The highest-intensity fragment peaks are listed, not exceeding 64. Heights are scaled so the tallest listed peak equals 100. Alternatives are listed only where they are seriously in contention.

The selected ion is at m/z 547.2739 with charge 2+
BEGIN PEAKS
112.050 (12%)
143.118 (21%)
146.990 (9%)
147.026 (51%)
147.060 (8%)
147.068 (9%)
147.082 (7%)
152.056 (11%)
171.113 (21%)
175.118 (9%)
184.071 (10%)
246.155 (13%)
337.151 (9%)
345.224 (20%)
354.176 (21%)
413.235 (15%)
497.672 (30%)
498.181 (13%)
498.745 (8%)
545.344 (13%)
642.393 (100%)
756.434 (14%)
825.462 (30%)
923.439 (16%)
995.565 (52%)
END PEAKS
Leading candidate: AVS[Phospho]NPSIVAR
Probability correct: 99%
Close rivals: none close
Mods: phosphorylation on S3
Elemental formula: C43H77N14O17P
Intensity explained: 56%
Cleavages seen: 7 of 9
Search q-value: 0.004
Observed mass: 1092.533 Da
Peak assignments: y1 +R (175.118), y2 +A (246.155), y3 +V (345.224), y5 +SI (545.344), y6 +P (642.393), y7 +N (756.434), y8 +S[Phospho] (923.439), b2 +AV (171.113), y8-H3PO4 (825.462), y8-H3PO4++ (413.235), b4-H3PO4 (354.176), a2 (143.118)

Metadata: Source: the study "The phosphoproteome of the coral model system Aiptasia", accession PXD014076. The biological material was derived from Exaiptasia diaphana. Conditions of this sample: material: whole anemones; extract: TiO2 phosphopeptide enrichment after high pH fractionation. Digestion of the proteins employed trypsin. Fragment peaks have been charge-reduced to 1+ wherever their charge could be determined.